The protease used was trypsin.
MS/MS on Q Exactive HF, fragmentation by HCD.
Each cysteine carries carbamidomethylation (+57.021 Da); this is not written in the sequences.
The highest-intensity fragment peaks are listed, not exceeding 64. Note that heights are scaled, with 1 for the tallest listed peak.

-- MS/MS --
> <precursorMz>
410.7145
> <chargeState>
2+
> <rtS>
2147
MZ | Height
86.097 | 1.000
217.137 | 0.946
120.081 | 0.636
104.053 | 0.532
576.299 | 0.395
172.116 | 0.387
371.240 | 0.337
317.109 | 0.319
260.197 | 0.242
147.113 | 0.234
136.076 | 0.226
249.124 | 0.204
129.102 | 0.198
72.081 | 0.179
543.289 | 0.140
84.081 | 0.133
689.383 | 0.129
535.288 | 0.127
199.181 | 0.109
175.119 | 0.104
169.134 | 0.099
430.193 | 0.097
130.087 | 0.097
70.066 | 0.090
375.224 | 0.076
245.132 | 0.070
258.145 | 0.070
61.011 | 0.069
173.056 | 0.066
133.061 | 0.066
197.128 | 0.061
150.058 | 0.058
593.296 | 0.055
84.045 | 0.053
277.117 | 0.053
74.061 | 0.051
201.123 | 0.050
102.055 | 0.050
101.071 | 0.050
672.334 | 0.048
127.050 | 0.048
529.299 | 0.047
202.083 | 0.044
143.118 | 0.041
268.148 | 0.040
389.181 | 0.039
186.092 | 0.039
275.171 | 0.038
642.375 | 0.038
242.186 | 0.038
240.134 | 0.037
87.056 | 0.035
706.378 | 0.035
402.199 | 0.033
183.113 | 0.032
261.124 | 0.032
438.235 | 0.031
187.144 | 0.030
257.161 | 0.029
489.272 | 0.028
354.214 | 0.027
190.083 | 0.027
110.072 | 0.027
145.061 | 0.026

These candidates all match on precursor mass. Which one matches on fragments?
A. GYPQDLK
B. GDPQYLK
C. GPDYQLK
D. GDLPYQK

D

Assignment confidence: near certain
Assignments: 70.066 is Imm-P | 84.045 is Imm-Q-NH3 | 84.081 is Imm-K-NH3 | 86.097 is Imm-L/I | 101.071 is Imm-Q | 129.102 is y1-H2O | 130.087 is y1-NH3 | 136.076 is Imm-Y | 145.061 is a2 | 147.113 is y1 | 173.056 is b2 | 257.161 is y2-H2O | 258.145 is a3 | 268.148 is y4 2+ | 275.171 is y2 | 389.181 is int(PYQ) | 402.199 is parent-NH3 2+ | 438.235 is y3 | 535.288 is y4